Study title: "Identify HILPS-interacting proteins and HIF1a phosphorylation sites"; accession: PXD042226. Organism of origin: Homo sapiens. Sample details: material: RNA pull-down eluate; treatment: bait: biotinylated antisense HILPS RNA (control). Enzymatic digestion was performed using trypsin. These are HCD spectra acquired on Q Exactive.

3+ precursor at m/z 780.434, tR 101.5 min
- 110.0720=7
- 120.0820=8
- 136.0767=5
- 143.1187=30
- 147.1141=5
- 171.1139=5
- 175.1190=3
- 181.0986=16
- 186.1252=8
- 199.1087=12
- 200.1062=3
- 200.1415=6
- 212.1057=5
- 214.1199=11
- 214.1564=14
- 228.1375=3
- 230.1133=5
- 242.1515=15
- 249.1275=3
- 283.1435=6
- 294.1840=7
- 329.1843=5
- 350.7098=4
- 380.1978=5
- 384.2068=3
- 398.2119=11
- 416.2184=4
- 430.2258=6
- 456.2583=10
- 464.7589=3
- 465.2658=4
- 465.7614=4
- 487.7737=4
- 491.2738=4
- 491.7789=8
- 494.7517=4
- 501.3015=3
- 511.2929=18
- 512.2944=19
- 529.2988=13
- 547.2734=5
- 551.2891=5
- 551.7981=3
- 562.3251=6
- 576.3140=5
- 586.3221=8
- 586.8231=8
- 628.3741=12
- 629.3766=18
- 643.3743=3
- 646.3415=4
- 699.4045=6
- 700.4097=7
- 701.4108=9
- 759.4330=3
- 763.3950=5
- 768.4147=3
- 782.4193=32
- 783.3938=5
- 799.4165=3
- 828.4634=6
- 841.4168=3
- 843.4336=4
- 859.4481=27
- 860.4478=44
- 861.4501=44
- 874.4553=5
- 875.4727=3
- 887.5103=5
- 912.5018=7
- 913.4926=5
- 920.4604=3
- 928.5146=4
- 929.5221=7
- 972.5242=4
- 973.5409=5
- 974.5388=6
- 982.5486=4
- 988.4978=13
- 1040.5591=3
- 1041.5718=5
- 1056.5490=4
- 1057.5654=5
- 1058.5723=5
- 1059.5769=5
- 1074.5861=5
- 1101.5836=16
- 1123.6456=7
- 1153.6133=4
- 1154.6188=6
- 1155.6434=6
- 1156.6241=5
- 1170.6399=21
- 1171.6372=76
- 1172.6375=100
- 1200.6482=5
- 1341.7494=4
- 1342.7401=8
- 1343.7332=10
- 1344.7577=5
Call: [Carbamidomethyl]-IASSIVAQTAGIPTLPWSGSGLR
Assignment confidence: 0.90
Formula: C104H171N29O32; Bonds covered: 14 of 22; Source protein: Acetyl-CoA carboxylase 1 (ACACA, Q13085); Position in protein: 244-266; Species: Homo sapiens; Precursor neutral mass: 2338.280 Da; Residues whose order the peaks leave open: Q8-T9, A10-G11, P13-T14, P16-W17, S18-L22
Ion assignments: y(1) (175.1190) | y(6) (576.3140) | y(8) (859.4481) | y(8) 2+ (430.2258) | y(9) (972.5242) | y(11) (1170.6399) | b(1) (171.1139) | b(2) (242.1515) | b(3) (329.1843) | b(4) (416.2184) | b(5) (529.2988) | b(6) (628.3741) | b(7) (699.4045) | b(9) (928.5146) | b(11) (1056.5490) | y(8)-H2O (841.4168) | y(11)-NH3 (1153.6133) | y(21)-H2O 2+ (1040.5591) | b(4)-H2O (398.2119) | b(5)-H2O (511.2929) | a(1) (143.1187) | a(2) (214.1564) | internal TAG-H2O (212.1057) | internal TAG (230.1133)